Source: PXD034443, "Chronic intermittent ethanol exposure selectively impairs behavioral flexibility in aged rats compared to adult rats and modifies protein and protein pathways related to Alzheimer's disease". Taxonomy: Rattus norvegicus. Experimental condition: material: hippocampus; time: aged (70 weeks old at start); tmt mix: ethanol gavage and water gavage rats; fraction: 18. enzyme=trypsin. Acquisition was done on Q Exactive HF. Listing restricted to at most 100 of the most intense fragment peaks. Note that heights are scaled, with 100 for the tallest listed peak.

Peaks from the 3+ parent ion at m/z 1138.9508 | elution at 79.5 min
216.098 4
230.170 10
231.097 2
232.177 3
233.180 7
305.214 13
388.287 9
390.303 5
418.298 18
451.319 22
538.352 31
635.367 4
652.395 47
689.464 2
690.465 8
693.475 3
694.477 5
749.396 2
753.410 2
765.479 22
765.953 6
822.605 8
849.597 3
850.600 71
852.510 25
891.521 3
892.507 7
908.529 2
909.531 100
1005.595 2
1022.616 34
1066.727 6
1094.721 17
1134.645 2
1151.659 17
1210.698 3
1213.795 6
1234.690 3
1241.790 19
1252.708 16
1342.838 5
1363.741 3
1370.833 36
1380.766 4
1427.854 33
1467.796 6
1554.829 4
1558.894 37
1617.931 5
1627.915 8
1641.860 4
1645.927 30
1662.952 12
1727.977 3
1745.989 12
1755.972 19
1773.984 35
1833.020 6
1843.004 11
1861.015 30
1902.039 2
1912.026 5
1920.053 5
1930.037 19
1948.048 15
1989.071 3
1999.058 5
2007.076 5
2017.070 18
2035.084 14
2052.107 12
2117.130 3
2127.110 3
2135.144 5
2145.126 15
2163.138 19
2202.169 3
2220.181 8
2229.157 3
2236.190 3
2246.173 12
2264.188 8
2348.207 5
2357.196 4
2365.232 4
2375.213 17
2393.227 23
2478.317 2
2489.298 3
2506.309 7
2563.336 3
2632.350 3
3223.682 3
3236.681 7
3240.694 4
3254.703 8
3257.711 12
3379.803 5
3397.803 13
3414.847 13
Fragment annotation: y_1 = 451.319 | y_2 = 538.352 | y_3 = 652.395 | y_4 = 765.479 | y_5 = 852.510 | y_6 = 909.531 | y_7 = 1022.616 | y_8 = 1151.659 | y_9 = 1252.708 | y_10 = 1380.766 | y_11 = 1467.796 | y_12 = 1554.829 | y_13 = 1641.860 | b_1 = 418.298 | b_2 = 850.600 | b_4 = 1094.721 | b_5 = 1241.790 | b_6 = 1370.833 | b_7 = 1427.854 | b_8 = 1558.894 | b_9 = 1645.927 | b_10 = 1773.984 | b_11 = 1861.015 | b_12 = 1948.048 | b_13 = 2035.084 | b_14 = 2163.138 | b_15 = 2264.188 | b_16 = 2393.227 | b_17 = 2506.309 | b_18 = 2563.336 | y_3-NH3 = 635.367 | y_6-H2O = 891.521 | y_6-NH3 = 892.507 | y_7-NH3 = 1005.595 | y_9-H2O = 1234.690 | y_10-NH3 = 1363.741 | b_9-H2O = 1627.915 | b_10-H2O = 1755.972 | b_11-H2O = 1843.004 | b_12-H2O = 1930.037 | b_13-H2O = 2017.070 | b_14-H2O = 2145.126 | b_15-H2O = 2246.173 | b_16-H2O = 2375.213 | b_17-NH3 = 2489.298 | b_19-H2O = 2632.350 | a_1 = 390.303 | a_2 = 822.605 | a_4 = 1066.727 | a_5 = 1213.795 | a_6 = 1342.838 | a_9 = 1617.931 | a_10 = 1745.989 | a_11 = 1833.020 | a_12 = 1920.053 | a_13 = 2007.076 | a_14 = 2135.144 | a_15 = 2236.190 | a_16 = 2365.232 | a_17 = 2478.317 | prec = 3414.847 | internal-SQ = 216.098 | internal-TE = 231.097 | cleaved tag = 305.214
Sequences that fit:
* [TMTpro]-LK[TMTpro]PFFEGMSQSSSQTEIGSLNSK[TMTpro]: 99%
Modifications: a TMTpro tag on the N-terminus, a TMTpro tag on K2 and a TMTpro tag on K23 | Mass error: -0.5 ppm | Explained intensity: 84% | Cleavages seen: 21 of 22 | Species: Rattus norvegicus